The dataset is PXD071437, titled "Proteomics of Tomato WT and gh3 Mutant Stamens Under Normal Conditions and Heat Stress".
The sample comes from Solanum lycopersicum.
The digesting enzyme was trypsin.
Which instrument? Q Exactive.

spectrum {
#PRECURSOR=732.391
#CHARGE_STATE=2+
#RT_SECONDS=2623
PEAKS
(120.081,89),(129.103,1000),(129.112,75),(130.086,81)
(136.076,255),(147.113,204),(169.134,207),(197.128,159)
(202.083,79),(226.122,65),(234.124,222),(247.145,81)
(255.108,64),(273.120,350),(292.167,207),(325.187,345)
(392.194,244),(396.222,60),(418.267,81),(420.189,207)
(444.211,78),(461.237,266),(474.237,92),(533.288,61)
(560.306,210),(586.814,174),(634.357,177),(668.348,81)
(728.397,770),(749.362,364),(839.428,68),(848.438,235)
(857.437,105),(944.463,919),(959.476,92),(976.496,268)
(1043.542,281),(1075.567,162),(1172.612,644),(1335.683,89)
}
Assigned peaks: 147.11 [y1 +K]; 418.27 [y4 +GTI]; 533.29 [y5 +D]; 749.36 [y7 +SE]; 848.44 [y8 +V]; 976.50 [y9 +Q]; 1075.57 [y10 +V]; 1172.61 [y11 +P]; 586.81 [y11++]; 1335.68 [y12 +Y]; 668.35 [y12++]; 292.17 [b2 +KY]; 129.10 [y1-H2O]; 130.09 [y1-NH3]; 959.48 [y9-NH3]; 325.19 [int(PVQ)]; 444.21 [int(QVSE)]; 136.08 [imm Y]
Rank 1: KYPVQVSEDGTIK
Match probability: 0.99
Also possible: n/a
Modifications: none
Molecular formula: C65H106N16O22
Explained intensity: 48%
Protein's organism: Solanum lycopersicum